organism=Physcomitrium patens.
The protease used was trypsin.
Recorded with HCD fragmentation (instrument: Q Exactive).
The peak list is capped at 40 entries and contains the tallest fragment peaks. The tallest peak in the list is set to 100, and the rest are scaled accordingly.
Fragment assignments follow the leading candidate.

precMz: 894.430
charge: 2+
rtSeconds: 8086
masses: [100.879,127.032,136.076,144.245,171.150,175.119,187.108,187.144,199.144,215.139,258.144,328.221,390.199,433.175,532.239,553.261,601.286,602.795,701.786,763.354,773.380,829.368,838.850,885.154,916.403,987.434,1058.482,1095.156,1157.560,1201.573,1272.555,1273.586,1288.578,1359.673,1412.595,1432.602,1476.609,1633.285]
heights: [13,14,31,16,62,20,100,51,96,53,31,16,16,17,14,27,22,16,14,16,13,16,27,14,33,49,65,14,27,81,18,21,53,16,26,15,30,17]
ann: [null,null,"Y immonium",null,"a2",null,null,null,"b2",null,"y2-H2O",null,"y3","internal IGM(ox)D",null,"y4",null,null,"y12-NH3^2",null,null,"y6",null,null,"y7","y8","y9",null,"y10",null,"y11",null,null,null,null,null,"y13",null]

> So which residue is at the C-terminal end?
Lysine (K).

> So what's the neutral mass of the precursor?
Using (m/z − 1.00728) × 2, the mass is 1786.845 Da.

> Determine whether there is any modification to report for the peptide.
Yes, record oxidation on M5.

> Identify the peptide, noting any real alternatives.
1. VVIGM(ox)DVAASEFYNEK	99%

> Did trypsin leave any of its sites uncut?
No missed sites.

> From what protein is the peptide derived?
phosphopyruvate hydratase (LOC112279595, A9RBK0), residues 245 to 260 (shared; other genes: 1).

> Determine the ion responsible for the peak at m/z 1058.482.
The ion y9 gives the peak at m/z 1058.482; it corresponds to the last 9 residues (AASEFYNEK), charge 1+.